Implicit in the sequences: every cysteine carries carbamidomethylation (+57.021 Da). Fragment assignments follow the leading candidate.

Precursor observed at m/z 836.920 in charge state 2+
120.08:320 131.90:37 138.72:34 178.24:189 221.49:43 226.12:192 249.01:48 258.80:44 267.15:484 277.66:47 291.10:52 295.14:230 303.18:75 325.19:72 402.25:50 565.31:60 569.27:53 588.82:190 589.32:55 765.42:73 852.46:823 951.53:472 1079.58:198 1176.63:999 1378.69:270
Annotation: immonium F 120.08 | int PQ 226.12 | a2 267.15 | b2 295.14 | y2 303.18 | int PQV 325.19 | y3 402.25 | y4 565.31 | y10^2+ 588.82 | y6 765.42 | y7 852.46 | y8 951.53 | y9 1079.58 | y10 1176.63 | y12 1378.69
Rank 1: FFSDPQVSSLYVQR
Estimated confidence: 99%
Could also be: nothing close
Molecular formula: C77H113N19O23 | Bonds covered: 9 of 13 | Neutral mass: 1671.825 Da | Order taken from the database: S3-D4, S9-L10, Q13-R14

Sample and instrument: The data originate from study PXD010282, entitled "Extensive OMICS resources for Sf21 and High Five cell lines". The study's record names Spodoptera frugiperda and Trichoplusia ni. Experimental condition: strain: High Five; material: cells; extract: tryptic peptides, high pH reversed-phase prefractionated; method: MaxQuant Andromeda peak list, HCD FTMS. Proteolysis: trypsin. Where isotope peaks gave a fragment's charge, it was converted to its singly charged m/z.